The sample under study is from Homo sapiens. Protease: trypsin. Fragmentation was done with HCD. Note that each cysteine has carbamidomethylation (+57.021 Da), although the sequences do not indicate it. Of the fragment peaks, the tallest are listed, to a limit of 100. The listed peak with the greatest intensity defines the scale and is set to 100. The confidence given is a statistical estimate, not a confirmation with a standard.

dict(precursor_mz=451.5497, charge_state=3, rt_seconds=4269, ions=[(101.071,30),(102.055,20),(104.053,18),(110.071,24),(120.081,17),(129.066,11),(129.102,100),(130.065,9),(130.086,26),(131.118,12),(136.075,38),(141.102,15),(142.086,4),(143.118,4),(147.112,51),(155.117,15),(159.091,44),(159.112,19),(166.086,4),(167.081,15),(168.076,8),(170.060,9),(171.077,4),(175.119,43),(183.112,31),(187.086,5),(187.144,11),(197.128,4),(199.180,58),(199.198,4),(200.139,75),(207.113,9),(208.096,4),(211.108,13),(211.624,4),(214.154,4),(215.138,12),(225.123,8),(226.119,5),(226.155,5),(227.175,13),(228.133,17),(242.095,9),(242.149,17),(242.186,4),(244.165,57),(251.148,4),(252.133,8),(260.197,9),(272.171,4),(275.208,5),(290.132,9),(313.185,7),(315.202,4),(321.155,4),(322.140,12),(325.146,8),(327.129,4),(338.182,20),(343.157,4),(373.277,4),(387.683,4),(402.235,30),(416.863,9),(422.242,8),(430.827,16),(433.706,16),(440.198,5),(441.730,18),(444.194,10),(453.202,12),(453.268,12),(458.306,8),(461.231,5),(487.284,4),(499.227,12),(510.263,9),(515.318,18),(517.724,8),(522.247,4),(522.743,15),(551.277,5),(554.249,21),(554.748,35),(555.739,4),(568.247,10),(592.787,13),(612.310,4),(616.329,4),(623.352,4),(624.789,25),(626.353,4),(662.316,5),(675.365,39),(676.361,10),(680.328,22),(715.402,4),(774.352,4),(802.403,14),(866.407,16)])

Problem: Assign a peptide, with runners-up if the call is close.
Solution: NLQMWEEM(+15.99)KK, 0.99

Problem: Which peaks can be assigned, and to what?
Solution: 147.112 is y1 | 275.208 is y2 | 422.242 is y3 | 211.624 is y3²⁺ | 680.328 is y5 | 866.407 is y6 | 433.706 is y6²⁺ | 499.227 is y7²⁺ | 228.133 is b2 | 129.102 is y1-H2O | 130.086 is y1-NH3 | 487.284 is y4-CH4SO | 616.329 is y5-CH4SO | 662.316 is y5-H2O | 802.403 is y6-CH4SO | 554.249 is y8-H2O²⁺ | 554.748 is y8-NH3²⁺ | 211.108 is b2-NH3 | 338.182 is b3-H2O | 200.139 is a2 | 101.071 is imm. Q | 102.055 is imm. E | 104.053 is imm. M | 159.091 is imm. W

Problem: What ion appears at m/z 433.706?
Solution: That peak, m/z 433.706, is y6²⁺: the last 6 residues (WEEMKK), charge 2+.